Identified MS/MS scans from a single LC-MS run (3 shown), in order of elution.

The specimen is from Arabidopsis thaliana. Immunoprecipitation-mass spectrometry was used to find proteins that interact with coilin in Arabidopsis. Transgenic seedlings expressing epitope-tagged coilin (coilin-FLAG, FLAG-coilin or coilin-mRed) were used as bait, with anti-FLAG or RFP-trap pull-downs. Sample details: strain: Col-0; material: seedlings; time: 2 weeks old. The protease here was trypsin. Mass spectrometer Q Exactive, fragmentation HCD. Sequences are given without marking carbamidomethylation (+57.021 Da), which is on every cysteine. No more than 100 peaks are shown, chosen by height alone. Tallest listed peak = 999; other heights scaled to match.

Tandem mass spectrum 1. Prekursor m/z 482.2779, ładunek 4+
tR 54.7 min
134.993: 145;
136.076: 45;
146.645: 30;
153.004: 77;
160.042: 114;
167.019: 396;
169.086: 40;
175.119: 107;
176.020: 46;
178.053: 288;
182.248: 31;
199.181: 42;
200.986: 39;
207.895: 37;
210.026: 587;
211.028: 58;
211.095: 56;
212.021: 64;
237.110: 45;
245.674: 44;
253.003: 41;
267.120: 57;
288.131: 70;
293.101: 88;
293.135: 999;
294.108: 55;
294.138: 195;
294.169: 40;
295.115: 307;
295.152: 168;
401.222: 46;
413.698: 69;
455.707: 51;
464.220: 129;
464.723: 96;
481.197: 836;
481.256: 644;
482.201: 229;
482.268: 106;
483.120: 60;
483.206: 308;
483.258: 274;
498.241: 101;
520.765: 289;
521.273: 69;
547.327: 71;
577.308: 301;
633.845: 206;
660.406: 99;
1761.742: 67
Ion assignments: 577.308 -> y10²⁺, 520.765 -> y9²⁺, 633.845 -> y11²⁺, 295.152 -> y2-NH3, 464.220 -> y8²⁺, 175.119 -> y1, 498.241 -> y4, 660.406 -> b6, 464.723 -> y8²⁺+i, 547.327 -> b5, 413.698 -> y7²⁺, 455.707 -> y8-NH3²⁺, 294.169 -> y2-H2O
Ranked matches:
1. KLGFTIILLTGRDEGHR [almost certain]
Molecular formula: C86H144N26O24
Bond coverage: 8 of 16
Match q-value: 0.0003
Stretches of unproven order: K1-T5, G11-D13, E14-H16

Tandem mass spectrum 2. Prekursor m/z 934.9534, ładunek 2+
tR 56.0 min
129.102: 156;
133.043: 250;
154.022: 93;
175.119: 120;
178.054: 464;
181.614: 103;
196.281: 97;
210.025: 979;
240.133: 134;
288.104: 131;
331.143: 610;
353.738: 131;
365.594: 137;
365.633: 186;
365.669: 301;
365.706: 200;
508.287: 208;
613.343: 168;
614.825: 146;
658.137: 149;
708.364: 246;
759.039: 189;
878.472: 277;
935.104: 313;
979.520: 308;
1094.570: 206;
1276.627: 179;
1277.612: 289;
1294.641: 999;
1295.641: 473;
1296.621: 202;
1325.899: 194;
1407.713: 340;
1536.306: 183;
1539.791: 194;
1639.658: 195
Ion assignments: 1294.641 -> y12, 331.143 -> b3, 1295.641 -> y12+i, 1407.713 -> y13, 979.520 -> y9, 1277.612 -> y12-NH3, 878.472 -> y8, 133.043 -> imm C(cam), 708.364 -> y6, 508.287 -> y4, 1276.627 -> y12-H2O, 175.119 -> y1
Ranked matches:
1. AVCMISNNTAVAEVFSR [almost certain]
Molecular formula: C78H129N23O26S2
Bond coverage: 8 of 16
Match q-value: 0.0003
Stretches of unproven order: A1-C3, S6-N8, A10-V11, A12-E13, V14-S16

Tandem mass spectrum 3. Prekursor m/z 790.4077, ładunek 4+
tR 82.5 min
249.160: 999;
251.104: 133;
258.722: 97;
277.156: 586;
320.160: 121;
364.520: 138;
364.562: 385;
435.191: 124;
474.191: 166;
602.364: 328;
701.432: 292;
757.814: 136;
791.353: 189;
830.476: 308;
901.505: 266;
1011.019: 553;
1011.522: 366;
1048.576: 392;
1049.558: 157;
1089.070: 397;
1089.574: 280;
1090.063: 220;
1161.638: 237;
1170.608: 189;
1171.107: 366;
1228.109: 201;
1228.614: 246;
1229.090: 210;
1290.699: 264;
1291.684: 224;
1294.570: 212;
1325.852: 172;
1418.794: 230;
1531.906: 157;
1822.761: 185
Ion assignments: 249.160 -> a2, 277.156 -> b2, 1011.019 -> y17²⁺, 1089.070 -> y19²⁺, 1048.576 -> y9, 1011.522 -> y17²⁺+i, 1171.107 -> y20²⁺+i, 602.364 -> y5, 830.476 -> y7, 701.432 -> y6, 1089.574 -> y19²⁺+i, 901.505 -> y8, 1290.699 -> y11, 1228.614 -> y21²⁺+i, 1418.794 -> y12, 1228.109 -> y21²⁺, 1170.608 -> y20²⁺, 1531.906 -> y13, 435.191 -> internal DYGV, 320.160 -> internal YGV
Ranked matches:
1. LYISNLDYGVMNEDIKELFAEVGELKR [almost certain]
Molecular formula: C142H224N34O45S
Bond coverage: 13 of 26
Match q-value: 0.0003
Stretches of unproven order: L1-Y2, I3-L6, G9-V10, M11-D14, E17-L18, G23-R27